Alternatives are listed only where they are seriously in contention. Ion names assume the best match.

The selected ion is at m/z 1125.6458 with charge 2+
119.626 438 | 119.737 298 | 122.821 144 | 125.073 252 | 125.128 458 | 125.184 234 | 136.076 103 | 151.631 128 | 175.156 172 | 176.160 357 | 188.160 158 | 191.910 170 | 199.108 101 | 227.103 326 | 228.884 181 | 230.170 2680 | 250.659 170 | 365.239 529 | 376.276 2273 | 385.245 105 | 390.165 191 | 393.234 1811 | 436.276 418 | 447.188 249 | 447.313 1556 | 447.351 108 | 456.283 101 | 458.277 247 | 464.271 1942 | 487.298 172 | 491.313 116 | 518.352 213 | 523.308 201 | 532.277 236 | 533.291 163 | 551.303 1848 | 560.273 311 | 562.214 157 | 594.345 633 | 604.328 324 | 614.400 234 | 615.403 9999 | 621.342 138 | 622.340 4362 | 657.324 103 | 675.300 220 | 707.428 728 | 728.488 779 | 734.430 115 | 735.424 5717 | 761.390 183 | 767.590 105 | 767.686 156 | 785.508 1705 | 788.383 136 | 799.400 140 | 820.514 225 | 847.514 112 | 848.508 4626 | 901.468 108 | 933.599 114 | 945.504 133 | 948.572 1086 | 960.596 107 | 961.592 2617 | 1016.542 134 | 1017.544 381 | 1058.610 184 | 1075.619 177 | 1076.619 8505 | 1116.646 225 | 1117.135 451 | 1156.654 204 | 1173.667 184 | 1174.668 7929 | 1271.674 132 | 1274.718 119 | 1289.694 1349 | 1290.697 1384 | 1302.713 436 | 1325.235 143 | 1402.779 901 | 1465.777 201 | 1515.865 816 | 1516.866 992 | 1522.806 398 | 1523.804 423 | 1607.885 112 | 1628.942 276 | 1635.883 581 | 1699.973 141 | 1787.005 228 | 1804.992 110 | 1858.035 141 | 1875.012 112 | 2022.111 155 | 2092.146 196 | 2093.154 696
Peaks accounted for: 136.076 [Y immonium], 199.108 [int. PE-CO], 227.103 [int. PE], 230.170 [whole tag], 365.239 [a1], 376.276 [y1], 385.245 [int. SAIL], 390.165 [int. PEY], 393.234 [b1], 436.276 [a2], 447.188 [int. PEYG], 447.313 [y2], 464.271 [b2], 518.352 [y3], 523.308 [a3], 533.291 [b3-H2O], 551.303 [b3], 560.273 [int. PEYGL], 594.345 [a4], 604.328 [b4-H2O], 615.403 [y4], 622.340 [b4], 657.324 [int. PEYGLP], 707.428 [a5], 728.488 [y5], 735.424 [b5], 785.508 [y6], 820.514 [a6], 848.508 [b6], 933.599 [a7], 948.572 [y7], 961.592 [b7], 1058.610 [b8-H2O], 1076.619 [b8], 1116.646 [precursor-H2O 2+], 1117.135 [precursor-NH3 2+], 1156.654 [y9-H2O], 1173.667 [b9], 1174.668 [y9], 1271.674 [y10-H2O], 1274.718 [a10], 1289.694 [y10], 1290.697 [y10 M+1], 1302.713 [b10], 1402.779 [y11], 1465.777 [b11], 1515.865 [y12], 1516.866 [y12 M+1], 1522.806 [b12], 1523.804 [b12 M+1], 1607.885 [a13], 1628.942 [y13], 1635.883 [b13], 1699.973 [y14], 1787.005 [y15], 1875.012 [b16]
Peptide candidates:
1) [+229.1629]-YASAILLDPEYGLPAAK[+229.1629] [high, 99%]
Formula: C100[13C]8H170N20[15N]2O29
Precursor mass error: +2.5 ppm
Intensity explained: 90%
Cleavages seen: 16 of 16
Precursor neutral mass: 2249.277 Da

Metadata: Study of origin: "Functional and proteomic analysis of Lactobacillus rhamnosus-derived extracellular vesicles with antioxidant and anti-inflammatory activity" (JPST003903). Species sampled: Lacticaseibacillus rhamnosus. The sample: strain: BS-Pro-8 (KCTC 15876BP); material: bacterial vesicles (extracellular vesicles and cell-derived vesicles, pooled); method: TMT 6-plex, nano-LC C18, Orbitrap Exploris 480; tmt channels: extracellular vesicles and cell-derived vesicles. Peptides were generated by digestion with trypsin. Fragmentation was done with HCD.